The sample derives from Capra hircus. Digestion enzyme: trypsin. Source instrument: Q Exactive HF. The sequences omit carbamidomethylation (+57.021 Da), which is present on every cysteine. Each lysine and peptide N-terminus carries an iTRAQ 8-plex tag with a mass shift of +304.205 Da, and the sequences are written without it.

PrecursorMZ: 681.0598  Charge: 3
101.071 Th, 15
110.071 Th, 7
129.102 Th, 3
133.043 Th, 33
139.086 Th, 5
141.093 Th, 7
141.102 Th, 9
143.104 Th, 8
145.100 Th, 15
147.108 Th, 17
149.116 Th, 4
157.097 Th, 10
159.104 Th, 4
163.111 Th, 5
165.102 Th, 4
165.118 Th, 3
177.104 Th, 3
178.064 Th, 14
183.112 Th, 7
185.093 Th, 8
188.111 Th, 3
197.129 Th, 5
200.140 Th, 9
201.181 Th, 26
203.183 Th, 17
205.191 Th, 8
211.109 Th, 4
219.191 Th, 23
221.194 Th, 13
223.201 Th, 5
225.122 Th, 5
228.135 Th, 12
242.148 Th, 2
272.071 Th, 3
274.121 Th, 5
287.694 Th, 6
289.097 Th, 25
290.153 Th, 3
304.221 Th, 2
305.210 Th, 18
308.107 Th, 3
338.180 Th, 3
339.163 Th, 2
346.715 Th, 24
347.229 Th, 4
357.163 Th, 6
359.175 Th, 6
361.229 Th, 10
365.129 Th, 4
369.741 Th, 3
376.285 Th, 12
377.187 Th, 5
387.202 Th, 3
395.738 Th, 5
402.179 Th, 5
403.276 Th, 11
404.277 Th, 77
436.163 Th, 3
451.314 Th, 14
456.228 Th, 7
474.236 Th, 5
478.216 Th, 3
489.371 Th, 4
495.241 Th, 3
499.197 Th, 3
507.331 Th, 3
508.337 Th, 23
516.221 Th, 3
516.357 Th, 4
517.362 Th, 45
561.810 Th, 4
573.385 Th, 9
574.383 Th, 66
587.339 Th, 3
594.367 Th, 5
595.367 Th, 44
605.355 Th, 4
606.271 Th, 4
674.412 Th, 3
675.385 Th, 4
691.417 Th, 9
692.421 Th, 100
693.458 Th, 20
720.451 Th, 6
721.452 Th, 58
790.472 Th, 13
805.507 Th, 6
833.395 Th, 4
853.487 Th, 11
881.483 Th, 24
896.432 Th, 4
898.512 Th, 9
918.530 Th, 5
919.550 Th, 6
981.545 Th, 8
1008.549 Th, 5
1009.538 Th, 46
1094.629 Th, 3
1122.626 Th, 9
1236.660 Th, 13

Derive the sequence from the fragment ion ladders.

Precursor (3+) at m/z 681.0598: neutral mass 2040.158 Da.

y ions, from the C-terminus, starting at water plus a proton (19.018):
y1 451.314: +432.296 = K(+304.21)
y2 508.337: +57.023 = G
y3 595.367: +87.030 = S
y4 692.421: +97.054 = P
y5 805.507: +113.086 = L/I
y6 919.550: +114.043 = N
Step from the last y ion to MH+: 1121.61 = a gap, left open

b ions, from the N-terminus, starting at a proton (1.007):
b1 404.277: +403.270 = V with the terminal +304.21
b2 517.362: +113.085 = L/I
b3 574.383: +57.021 = G
b4 721.452: +147.069 = F
b5 881.483: +160.031 = C(+57.02)
b6 1009.538: +128.055 = Q
b7 1122.626: +113.088 = L/I
b8 1236.660: +114.034 = N

Calculated mass 2040.165 Da; matched peptide VLGFCQLNLPSGK. The ladders do not distinguish L from I.

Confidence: 0.99
Identified fragments: y4 692.421, b1 404.277, b3 574.383, b4 721.452, b6 1009.538, b2 517.362, y3 595.367, imm. C(cam) 133.043, internal CQ 289.097, y4²⁺ 346.715, b5 881.483, y2 508.337, a4 693.458, tag ion 305.210, imm. Q 101.071, y1 451.314, b8 1236.660, internal LN 228.135, a1 376.285, a5 853.487, internal PS-CO 157.097, internal LN-CO 200.140, b7 1122.626, a6 981.545, internal PS 185.093, y5 805.507, y6 919.550, internal CQL 402.179, a2 489.371, precursor-NH3³⁺ 675.385, internal FC 308.107, internal FCQ 436.163, internal CQLN 516.221, y4-H2O 674.412, a7 1094.629, internal QL 242.148